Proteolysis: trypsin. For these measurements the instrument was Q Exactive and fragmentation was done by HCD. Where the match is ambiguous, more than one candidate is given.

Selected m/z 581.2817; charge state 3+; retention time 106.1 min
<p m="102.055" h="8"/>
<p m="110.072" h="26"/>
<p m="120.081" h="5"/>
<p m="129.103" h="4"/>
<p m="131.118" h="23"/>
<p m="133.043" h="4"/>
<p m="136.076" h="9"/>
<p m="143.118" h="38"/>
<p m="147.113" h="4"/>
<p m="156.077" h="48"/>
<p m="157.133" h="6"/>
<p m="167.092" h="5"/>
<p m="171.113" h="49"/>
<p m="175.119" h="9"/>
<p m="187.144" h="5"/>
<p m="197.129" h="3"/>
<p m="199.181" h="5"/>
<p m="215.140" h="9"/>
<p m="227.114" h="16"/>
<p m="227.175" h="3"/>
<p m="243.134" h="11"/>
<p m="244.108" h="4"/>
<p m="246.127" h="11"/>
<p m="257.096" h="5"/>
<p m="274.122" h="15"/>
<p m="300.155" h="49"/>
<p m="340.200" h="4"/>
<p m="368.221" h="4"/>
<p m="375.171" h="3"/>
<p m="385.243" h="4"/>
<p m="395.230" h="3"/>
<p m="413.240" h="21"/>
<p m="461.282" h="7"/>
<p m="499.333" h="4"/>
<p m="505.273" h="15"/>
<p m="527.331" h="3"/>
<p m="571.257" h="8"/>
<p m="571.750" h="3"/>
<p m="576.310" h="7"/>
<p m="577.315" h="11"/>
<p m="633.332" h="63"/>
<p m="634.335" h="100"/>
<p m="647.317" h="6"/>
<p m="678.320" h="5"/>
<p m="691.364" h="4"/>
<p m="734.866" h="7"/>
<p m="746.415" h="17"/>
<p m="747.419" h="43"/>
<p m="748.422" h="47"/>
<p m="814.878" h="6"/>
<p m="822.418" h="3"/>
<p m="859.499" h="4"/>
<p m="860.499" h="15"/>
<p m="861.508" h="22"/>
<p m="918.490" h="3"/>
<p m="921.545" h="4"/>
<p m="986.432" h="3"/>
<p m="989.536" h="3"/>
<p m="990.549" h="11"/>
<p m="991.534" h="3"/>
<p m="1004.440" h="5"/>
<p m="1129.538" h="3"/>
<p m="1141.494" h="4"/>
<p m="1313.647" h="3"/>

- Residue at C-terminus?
  Histidine (H).

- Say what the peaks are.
  102.055 = E immonium | 110.072 = H immonium | 133.043 = C(cam) immonium | 136.076 = Y immonium | 156.077 = y(1)+ | 227.114 = y(2)+ | 246.127 = a(2)+ | 274.122 = b(2)+ | 340.200 = y(3)+ | 375.171 = internal C[Carbamidomethyl]LT | 571.257 = y(10)++ | 647.317 = y(6)+ | 678.320 = y(12)++ | 734.866 = y(13)++ | 814.878 = y(14)++ | 986.432 = y(9)-H2O+ | 1004.440 = y(9)+ | 1141.494 = y(10)+

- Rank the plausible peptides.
  LC[Carbamidomethyl]LTLHNNEGSYLAH
Chance of being right: 99%

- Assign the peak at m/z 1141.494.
  For m/z 1141.494, the assignment is y(10)+: the last 10 residues (HNNEGSYLAH), charge 1+.

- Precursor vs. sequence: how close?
  -1.2 ppm, based on a calculated m/z of 581.2824.